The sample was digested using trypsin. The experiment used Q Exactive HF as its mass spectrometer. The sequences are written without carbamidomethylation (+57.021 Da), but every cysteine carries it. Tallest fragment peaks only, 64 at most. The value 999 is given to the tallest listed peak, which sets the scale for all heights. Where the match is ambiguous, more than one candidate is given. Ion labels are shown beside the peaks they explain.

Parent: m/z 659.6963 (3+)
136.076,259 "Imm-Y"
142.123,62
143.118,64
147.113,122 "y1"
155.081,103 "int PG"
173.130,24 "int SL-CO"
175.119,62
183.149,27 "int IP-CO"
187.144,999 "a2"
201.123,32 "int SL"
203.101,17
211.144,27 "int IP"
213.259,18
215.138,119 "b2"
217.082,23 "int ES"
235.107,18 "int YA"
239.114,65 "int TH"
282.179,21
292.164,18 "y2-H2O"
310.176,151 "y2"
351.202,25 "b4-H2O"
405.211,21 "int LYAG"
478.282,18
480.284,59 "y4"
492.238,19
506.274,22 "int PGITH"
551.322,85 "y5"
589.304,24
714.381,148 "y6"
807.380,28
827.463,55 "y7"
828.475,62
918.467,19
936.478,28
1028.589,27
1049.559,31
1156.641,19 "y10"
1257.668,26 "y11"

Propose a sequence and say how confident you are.
TIPGITHTESLLYAGLYK
P(correct): 99%

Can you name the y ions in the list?
y1, y2, y4, y5, y6, y7, y10 and y11.

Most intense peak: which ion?
The peak at m/z 187.144 is a2: the first 2 residues (TI), charge 1+, minus CO.

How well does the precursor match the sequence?
Theoretical m/z = 659.6946, thus error = +2.6 ppm.

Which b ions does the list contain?
b2.